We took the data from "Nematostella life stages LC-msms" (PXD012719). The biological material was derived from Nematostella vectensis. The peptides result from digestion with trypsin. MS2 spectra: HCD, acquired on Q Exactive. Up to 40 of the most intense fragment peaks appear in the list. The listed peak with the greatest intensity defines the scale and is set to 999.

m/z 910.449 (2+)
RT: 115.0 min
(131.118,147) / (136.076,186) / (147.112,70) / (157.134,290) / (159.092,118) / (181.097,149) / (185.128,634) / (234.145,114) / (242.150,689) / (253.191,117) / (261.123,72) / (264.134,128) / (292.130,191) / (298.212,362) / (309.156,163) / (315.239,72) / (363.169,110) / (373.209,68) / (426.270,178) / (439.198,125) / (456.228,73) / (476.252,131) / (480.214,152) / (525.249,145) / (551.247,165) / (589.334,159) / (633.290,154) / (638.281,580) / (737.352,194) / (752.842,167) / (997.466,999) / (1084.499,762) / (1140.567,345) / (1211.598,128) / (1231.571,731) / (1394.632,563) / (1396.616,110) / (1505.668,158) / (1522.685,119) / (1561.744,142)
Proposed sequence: ALIQYFSPYVSADMSK [0.99]
Modifications: none
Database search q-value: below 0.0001
Source protein: PCI domain-containing protein (NEMVEDRAFT_v1g189928, A7SHI2)
Position in protein: 356-371
Neutral mass: 1818.883 Da
Assignments:
997.466 y9
1084.499 y10
1231.571 y11
242.150 int. IQ
185.128 b2
638.281 y6
1394.632 y12
298.212 b3
157.134 a2
737.352 y7
292.130 int. QY
136.076 immonium Y
426.270 b4
752.842 y13-H2O++
551.247 y5
589.334 b5
1505.668 y13-NH3
633.290 int. PYVSAD
480.214 y4
264.134 int. QY-CO
439.198 int. QYF
1522.685 y13
234.145 y2
261.123 int. PY
147.112 y1